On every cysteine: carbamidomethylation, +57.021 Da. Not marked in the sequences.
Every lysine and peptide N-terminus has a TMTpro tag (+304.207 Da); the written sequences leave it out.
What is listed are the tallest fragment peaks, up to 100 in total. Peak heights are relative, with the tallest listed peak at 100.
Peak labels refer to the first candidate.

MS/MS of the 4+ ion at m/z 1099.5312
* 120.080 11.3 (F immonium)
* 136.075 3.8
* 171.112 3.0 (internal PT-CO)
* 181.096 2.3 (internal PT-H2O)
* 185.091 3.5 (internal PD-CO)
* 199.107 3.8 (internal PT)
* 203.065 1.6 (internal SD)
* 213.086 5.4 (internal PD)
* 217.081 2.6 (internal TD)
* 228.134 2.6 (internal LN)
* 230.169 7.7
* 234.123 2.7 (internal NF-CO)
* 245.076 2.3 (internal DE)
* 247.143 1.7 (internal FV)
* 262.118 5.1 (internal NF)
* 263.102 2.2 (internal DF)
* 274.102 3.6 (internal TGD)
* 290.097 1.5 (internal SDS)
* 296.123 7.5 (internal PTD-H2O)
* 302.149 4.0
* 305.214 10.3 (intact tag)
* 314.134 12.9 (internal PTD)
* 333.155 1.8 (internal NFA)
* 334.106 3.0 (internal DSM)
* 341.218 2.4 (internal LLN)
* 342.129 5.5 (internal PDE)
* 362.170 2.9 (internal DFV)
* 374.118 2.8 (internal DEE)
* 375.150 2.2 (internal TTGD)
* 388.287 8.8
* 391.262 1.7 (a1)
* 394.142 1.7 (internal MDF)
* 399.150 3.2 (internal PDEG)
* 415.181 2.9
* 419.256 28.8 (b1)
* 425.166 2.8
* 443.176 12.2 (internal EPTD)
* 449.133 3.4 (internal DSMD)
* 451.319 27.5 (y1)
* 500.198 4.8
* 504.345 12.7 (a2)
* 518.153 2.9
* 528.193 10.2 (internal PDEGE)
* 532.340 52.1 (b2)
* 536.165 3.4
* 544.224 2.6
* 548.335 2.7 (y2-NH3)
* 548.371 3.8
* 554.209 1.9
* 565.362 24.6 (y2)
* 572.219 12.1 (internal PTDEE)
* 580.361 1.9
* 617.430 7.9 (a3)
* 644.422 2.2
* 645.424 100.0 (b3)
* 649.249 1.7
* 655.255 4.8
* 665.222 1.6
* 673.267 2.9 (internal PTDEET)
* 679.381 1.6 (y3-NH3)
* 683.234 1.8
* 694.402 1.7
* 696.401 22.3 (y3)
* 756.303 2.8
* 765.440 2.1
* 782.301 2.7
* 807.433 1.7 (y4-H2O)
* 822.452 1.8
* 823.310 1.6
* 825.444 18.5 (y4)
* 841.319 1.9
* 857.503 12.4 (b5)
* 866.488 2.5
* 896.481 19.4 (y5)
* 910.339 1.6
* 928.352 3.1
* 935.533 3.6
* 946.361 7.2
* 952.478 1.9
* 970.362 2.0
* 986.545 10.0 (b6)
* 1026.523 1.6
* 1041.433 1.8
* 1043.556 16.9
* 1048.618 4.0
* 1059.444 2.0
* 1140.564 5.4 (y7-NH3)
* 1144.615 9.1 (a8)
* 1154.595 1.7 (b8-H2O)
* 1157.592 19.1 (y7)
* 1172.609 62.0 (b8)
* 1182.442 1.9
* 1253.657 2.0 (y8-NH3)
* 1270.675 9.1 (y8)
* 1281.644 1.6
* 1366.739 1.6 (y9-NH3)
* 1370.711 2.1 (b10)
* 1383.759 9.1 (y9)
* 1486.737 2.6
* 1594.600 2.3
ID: NILPDEGEPTDEETTGDISDSMDFVLLNFAEMNK
Reliability: highly likely, 90%
Modifications: only the fixed ones | Error: +0.0 ppm | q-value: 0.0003 | Source protein: Vacuolar protein sorting-associated protein 35 (Vps35, Q9EQH3) | Protein positions: 159-192 | Species: Mus musculus | Order taken from the database: P4-D5, G7-E8, P9-T10, D11-V25, N28-F29

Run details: The sample comes from Mus musculus. Peptides were produced with trypsin as the protease. These spectra were measured on Orbitrap Fusion Lumos.